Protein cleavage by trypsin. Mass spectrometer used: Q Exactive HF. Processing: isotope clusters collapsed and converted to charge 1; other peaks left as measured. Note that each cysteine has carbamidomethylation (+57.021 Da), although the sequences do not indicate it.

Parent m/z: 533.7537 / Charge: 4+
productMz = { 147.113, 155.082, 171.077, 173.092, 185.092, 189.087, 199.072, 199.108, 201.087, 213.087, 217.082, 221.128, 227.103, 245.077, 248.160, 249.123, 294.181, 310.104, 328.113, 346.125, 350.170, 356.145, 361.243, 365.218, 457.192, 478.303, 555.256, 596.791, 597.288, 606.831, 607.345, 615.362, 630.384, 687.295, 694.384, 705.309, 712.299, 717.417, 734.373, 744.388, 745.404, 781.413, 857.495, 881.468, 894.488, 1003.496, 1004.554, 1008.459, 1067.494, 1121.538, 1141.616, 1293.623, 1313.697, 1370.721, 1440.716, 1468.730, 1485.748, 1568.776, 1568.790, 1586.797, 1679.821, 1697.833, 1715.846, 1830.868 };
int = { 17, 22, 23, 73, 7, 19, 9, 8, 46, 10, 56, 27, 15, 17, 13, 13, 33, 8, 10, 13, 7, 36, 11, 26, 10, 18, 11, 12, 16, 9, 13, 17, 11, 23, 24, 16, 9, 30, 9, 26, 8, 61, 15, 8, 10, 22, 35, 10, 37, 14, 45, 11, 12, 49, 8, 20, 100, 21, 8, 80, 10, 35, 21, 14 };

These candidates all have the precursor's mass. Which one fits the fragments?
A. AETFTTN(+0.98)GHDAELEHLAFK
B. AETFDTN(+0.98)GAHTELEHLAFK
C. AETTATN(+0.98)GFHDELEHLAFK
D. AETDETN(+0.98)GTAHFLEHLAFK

D, sequence AETDETN(+0.98)GTAHFLEHLAFK.

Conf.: 95%
Peaks accounted for: y_1 147.113; a_2 173.092; TD-CO internal 189.087; TD-H2O internal 199.072; b_2 201.087; TD internal 217.082; DE internal 245.077; y_2 294.181; ETD-H2O internal 328.113; ETD internal 346.125; y_3 365.218; y_4 478.303; y_10²⁺ 606.831; y_5 615.362; y_13-H2O²⁺ 734.373; y_7 857.495; y_8 1004.554; y_9 1141.616; y_11 1313.697; y_12 1370.721; y_13-NH3 1468.730; y_13 1485.748; y_14-H2O 1568.790; y_14 1586.797; y_15-H2O 1697.833; y_15 1715.846; y_16 1830.868